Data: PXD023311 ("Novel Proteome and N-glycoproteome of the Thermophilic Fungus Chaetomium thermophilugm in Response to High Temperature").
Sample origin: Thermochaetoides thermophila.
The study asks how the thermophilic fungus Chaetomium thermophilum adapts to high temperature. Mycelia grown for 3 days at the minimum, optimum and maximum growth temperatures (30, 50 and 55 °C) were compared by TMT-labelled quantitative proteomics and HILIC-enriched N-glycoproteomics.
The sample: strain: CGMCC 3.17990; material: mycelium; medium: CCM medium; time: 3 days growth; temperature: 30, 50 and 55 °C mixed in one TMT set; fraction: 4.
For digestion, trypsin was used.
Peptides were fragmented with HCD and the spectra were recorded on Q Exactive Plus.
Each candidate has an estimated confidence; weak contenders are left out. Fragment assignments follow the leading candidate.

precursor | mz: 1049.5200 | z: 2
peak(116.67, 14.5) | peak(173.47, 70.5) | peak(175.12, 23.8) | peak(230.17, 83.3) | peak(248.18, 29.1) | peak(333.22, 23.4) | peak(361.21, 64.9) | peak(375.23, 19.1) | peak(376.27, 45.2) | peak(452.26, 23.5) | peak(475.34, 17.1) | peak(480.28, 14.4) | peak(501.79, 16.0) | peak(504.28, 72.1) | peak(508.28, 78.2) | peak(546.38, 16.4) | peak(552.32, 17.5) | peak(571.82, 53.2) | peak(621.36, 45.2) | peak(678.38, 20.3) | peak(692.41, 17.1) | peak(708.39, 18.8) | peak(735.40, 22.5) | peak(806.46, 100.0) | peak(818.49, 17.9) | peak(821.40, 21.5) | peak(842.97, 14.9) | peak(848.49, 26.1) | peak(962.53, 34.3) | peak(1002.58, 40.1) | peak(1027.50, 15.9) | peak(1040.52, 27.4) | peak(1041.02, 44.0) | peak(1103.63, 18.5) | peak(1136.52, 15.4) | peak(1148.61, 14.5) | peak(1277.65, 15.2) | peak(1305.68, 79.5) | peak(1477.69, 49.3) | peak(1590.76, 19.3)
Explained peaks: y1 (175.12), y3 (375.23), y4 (504.28), y7 (821.40), y9 (1136.52), y13 (1477.69), y14 (1590.76), b1 (361.21), b2 (508.28), b3 (621.36), b4 (678.38), b5 (735.40), b6 (848.49), b7 (962.53), b8 (1148.61), b9 (1277.65), a1 (333.22), a2 (480.28), precursor-H2O(2+) (1040.52), precursor-NH3(2+) (1041.02), cleaved tag (230.17)
Candidates, best first:
* (+229.16)-MFIGGLNWETTDESLR - 0.90
Chemical formula: C90[13C]4H145N22[15N]O29S
Calculated monoisotopic mass: 2097.0404 Da
Error: -7.1 ppm
Bond coverage: 12 of 15
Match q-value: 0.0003
From protein: RRM domain-containing protein (CTHT_0062490, G0SE55)
Position in protein: 227-242
Protein's organism: Chaetomium thermophilum
Observed mass: 2097.025 Da
Order not fixed by the main ion series: T10-D12, S14-L15